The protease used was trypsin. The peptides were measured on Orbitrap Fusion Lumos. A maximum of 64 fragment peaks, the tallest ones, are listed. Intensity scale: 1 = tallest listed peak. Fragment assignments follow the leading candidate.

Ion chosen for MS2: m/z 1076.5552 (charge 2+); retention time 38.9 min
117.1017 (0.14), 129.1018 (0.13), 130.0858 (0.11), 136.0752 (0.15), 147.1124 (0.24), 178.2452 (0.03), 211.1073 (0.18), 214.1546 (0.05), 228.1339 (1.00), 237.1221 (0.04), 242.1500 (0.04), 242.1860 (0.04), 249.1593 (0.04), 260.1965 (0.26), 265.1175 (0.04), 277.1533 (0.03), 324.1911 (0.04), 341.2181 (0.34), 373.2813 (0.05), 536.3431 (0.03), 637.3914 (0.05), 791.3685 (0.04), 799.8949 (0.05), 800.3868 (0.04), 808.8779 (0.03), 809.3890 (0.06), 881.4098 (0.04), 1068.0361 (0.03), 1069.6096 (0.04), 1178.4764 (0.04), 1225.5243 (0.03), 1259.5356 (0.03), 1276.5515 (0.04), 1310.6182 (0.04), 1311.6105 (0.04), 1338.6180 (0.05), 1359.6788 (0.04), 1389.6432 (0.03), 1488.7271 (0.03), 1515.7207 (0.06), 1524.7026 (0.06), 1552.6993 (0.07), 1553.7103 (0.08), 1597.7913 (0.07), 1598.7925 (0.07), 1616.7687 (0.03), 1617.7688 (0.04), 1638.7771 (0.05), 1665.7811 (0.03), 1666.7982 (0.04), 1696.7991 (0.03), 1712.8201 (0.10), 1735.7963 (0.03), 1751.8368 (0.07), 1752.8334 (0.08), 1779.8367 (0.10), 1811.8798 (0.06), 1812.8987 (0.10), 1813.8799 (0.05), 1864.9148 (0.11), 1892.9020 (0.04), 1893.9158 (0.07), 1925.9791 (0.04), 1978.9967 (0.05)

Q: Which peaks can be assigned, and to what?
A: y1 = 147.1124, y2 = 260.1965, y3 = 373.2813, y4 = 536.3431, y5 = 637.3914, y8 = 1069.6096, y13 = 1597.7913, y14 = 1712.8201, y15 = 1811.8798, b2 = 228.1339, b3 = 341.2181, b13 = 1515.7207, b14 = 1616.7687, b14²⁺ = 808.8779, b15 = 1779.8367, b16 = 1892.9020, y1-H2O = 129.1018, y1-NH3 = 130.0858, y2-H2O = 242.1860, b2-NH3 = 211.1073, b3-NH3 = 324.1911, b15-H2O²⁺ = 881.4098, a15 = 1751.8368, a16 = 1864.9148, precursor-NH3²⁺ = 1068.0361, internal-QI-CO = 214.1546, internal-TY-CO = 237.1221, internal-QI = 242.1500, internal-YI-CO = 249.1593, internal-TY = 265.1175, internal-YI = 277.1533, Y immonium = 136.0752, y13 M+1 = 1598.7925, b14 M+1 = 1617.7688, a15 M+1 = 1752.8334, b16 M+1 = 1893.9158

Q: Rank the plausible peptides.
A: VQIVDNNNGERFETYIIK (very strong, 99%)

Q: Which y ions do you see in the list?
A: y1, y2, y3, y4, y5, y8, y13, y14 and y15.

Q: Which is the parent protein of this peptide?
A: Aspartate 1-decarboxylase (panD, A0A1P8JNL1), residues 44 to 61.